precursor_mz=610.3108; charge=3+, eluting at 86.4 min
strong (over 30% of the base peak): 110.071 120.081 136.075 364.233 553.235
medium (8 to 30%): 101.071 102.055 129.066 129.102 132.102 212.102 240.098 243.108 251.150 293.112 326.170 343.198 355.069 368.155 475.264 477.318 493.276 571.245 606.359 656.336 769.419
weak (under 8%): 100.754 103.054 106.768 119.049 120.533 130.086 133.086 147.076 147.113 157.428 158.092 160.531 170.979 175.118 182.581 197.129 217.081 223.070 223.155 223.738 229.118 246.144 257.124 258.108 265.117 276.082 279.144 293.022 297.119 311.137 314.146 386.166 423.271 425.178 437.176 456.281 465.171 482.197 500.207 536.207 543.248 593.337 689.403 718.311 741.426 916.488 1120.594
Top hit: EQQNAFYEILHLPNL - almost certain
PTMs: none
Calculated mass: 1827.9155 Da
Error: -2.7 ppm
Cleavages seen: 10 of 14
Protein: Immunoglobulin G-binding protein A (spa, P38507)
Protein's organism: Staphylococcus aureus
Termini: one end was not made by the enzyme
Peaks accounted for:
mz,ion
120.081,Imm-F
136.075,Imm-Y
553.235,b5-H2O
110.071,Imm-H
364.233,int(ILH)
251.150,int(LH)
132.102,y1
102.055,a1
240.098,b2-H2O
343.198,y3
212.102,int(PN)
368.155,b3-H2O
571.245,b5
493.276,int(EILH)
101.071,Imm-Q
243.108,int(QN)
477.318,int(ILHL)
326.170,y3-NH3
293.112,int(YE)
482.197,b4-H2O
456.281,y4
500.207,b4
223.155,int(LH-CO)
593.337,y5
258.108,b2
543.248,a5
718.311,b6
314.146,int(QNA)
229.118,y2-NH3
265.117,int(YE-CO)
311.137,int(FY)
246.144,y2
257.124,int(QQ)
386.166,b3
689.403,y6-NH3

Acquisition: The sample analysed here came from Mus musculus. Recorded for this sample: strain: Fh1fl/fl cell line; material: cells; genotype: wild type (Fh1 floxed); time: 48 hours culture; extract: RIME immunoprecipitation, on-bead tryptic digest. For digestion, trypsin was used. Acquisition: HCD on Q Exactive HF.